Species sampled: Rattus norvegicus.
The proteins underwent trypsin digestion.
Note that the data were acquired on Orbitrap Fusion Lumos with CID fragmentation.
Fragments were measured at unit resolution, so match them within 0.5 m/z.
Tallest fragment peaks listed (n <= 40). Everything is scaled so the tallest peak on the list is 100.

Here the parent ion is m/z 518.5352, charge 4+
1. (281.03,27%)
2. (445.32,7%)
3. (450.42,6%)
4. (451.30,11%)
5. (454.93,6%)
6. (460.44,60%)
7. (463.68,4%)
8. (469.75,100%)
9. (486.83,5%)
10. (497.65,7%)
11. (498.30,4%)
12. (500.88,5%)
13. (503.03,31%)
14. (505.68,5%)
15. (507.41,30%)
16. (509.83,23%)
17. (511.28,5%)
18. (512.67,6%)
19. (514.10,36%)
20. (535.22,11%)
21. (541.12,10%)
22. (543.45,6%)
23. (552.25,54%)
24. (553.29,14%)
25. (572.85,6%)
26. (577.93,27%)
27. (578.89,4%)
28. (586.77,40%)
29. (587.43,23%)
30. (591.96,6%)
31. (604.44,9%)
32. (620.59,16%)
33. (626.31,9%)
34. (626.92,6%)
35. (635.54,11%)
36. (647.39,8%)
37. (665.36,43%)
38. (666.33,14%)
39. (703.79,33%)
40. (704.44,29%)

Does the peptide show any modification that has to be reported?
Yes. Modification entry: a TMT 6/10/11-plex tag on the N-terminus.

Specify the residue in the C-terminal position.
Arginine, written R.

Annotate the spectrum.
451.30 (y(3)) | 552.25 (y(4)) | 665.36 (y(5)) | 450.42 (y(7)++) | 591.96 (y(10)++) | 586.77 (b(9)++) | 635.54 (b(10)++) | 703.79 (b(11)++) | 469.75 (b(11)+++) | 507.41 (b(12)+++) | 541.12 (b(13)+++) | 647.39 (y(5)-H2O) | 577.93 (b(9)-H2O++) | 626.31 (b(10)-H2O++) | 553.29 (y(4) isotope) | 666.33 (y(5) isotope)

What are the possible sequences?
[TMT6plex]-NTSSNRPVSPHLTIYR
Confidence in the match: 0.99

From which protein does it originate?
Succinate dehydrogenase cytochrome b560 subunit, mitochondrial (Sdhc, F7FI92), residues 45 to 60.

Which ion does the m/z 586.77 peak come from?
m/z 586.77 is assigned as b(9)++, that is, the first 9 residues (NTSSNRPVS), charge 2+.

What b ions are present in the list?
b9, b10, b11, b12 and b13.